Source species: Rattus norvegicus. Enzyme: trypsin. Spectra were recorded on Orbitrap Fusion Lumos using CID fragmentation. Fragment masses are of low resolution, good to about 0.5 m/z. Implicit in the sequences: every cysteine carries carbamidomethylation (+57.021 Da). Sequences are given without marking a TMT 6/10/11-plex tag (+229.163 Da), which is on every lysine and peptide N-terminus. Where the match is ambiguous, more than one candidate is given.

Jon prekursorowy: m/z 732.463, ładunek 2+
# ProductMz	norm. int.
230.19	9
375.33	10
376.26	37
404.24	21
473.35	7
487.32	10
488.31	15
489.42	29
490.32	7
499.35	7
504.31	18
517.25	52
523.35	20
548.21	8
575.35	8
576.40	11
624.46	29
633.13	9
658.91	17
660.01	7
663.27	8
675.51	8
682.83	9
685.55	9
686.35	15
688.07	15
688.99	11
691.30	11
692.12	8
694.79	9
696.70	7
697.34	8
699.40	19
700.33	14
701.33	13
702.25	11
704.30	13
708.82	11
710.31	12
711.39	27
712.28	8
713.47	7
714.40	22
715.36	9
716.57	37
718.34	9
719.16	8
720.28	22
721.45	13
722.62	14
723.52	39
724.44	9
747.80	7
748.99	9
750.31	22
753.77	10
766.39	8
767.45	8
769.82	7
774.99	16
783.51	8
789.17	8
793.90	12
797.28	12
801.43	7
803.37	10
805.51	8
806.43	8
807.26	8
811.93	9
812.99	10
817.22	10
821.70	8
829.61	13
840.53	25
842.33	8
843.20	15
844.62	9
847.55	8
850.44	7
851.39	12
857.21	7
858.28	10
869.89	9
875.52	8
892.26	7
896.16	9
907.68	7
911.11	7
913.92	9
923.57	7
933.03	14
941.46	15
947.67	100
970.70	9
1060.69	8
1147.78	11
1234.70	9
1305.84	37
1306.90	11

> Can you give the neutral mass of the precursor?
Mass (neutral) 1462.911 Da, computed as (m/z − 1.00728) × 2.

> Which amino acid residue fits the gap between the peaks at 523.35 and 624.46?
The interval measures 101.11 and matches threonine (T), residue mass 101.05.

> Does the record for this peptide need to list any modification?
None.

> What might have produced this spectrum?
SSLPIITFK, probability 99%

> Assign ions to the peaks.
376.26: y1 or a2, 404.24: b2, 489.42: a3, 499.35: b3-H2O, 517.25: b3, 523.35: y2, 624.46: y3, 723.52: p-H2O++, 840.53: b6, 850.44: y5, 923.57: b7-H2O, 947.67: y6, 1147.78: y8

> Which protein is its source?
Cathepsin D (Ctsd, P24268), residues 328 to 336.